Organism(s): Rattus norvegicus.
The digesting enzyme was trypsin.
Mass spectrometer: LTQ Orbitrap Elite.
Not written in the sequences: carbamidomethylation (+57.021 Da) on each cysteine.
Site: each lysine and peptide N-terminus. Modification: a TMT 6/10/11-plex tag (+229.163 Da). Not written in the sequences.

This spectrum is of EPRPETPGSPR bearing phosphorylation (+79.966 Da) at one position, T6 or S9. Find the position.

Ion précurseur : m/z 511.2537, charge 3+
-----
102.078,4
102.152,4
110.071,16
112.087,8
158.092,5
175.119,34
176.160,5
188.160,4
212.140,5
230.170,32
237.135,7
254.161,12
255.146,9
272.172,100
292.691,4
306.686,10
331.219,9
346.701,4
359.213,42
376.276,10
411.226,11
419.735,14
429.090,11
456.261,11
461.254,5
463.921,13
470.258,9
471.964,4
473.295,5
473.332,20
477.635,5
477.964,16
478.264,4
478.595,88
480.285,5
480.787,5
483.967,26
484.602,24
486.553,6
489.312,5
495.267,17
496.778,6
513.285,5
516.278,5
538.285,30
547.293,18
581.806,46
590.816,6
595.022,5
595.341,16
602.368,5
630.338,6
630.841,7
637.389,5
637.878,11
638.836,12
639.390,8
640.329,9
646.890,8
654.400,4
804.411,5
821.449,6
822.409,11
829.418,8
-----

The ions b6^2 at 470.258 and b8^2 at 547.293 fit S9 and not T6. Site: S9. Peptide: EPRPETPGS(+79.97)PR.

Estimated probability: 0.99
Peak assignments: {"y1": 175.119, "y2": 272.172, "b1": 359.213, "b2": 456.261, "b3^2": 306.686, "b5^2": 419.735, "b6^2": 470.258, "b8^2": 547.293, "y1-NH3": 158.092, "y2-H2O": 254.161, "y2-NH3": 255.146, "y5-H3PO4": 495.267, "y8-H3PO4": 822.409, "b3-NH3": 595.341, "b4-NH3^2": 346.701, "b5-NH3^2": 411.226, "b6-H2O^2": 461.254, "b8-H2O^2": 538.285, "b9-H3PO4^2": 581.806, "b10-H3PO4^2": 630.338, "a1": 331.219, "p-H3PO4^3": 478.595, "imm R-NH3": 112.087, "intact tag": 230.170, "b10-H3PO4^2+i": 630.841}